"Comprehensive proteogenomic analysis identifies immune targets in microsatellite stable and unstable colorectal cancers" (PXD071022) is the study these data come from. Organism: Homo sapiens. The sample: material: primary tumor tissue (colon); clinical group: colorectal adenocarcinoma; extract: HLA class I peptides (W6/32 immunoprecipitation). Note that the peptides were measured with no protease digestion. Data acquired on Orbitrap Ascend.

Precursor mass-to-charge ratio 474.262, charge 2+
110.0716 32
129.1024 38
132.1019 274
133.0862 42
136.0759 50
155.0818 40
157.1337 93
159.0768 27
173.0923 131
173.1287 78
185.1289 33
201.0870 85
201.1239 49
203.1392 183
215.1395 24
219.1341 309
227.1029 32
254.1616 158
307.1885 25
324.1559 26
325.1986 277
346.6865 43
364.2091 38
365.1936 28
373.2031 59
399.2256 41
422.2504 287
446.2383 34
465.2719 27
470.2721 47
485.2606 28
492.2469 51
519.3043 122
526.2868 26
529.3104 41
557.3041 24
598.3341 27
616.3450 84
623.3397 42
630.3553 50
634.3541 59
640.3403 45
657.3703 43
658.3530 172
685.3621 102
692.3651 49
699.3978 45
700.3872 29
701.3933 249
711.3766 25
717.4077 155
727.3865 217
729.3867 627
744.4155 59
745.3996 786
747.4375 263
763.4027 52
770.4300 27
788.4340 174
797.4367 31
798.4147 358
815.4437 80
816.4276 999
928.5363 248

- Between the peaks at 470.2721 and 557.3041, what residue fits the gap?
  Taking the difference yields 87.0320, in agreement with serine (S), residue mass 87.0320.

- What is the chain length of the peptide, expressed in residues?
  A total of 9 residues.

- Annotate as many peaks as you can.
  132.1019 -> y1, 159.0768 -> internal AS, 173.0923 -> a2, 201.0870 -> b2, 201.1239 -> y2-H2O, 219.1341 -> y2, 365.1936 -> b7++, 470.2721 -> b4, 529.3104 -> a5, 557.3041 -> b5, 616.3450 -> y6-H2O, 630.3553 -> a6, 634.3541 -> y6, 640.3403 -> b6-H2O, 658.3530 -> b6, 701.3933 -> a7, 711.3766 -> b7-H2O, 729.3867 -> b7, 747.4375 -> y7, 798.4147 -> b8-H2O, 816.4276 -> b8

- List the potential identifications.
  1. AELRSTASL - very strong, 99%
Looks chimeric with: RPAPPPEAL (2+), giving 203.1392 -> y2, 254.1616 -> b2, 325.1986 -> b3, 422.2504 -> b4, 519.3043 -> b5, 526.2868 -> y5, 623.3397 -> y6, 745.3996 -> b7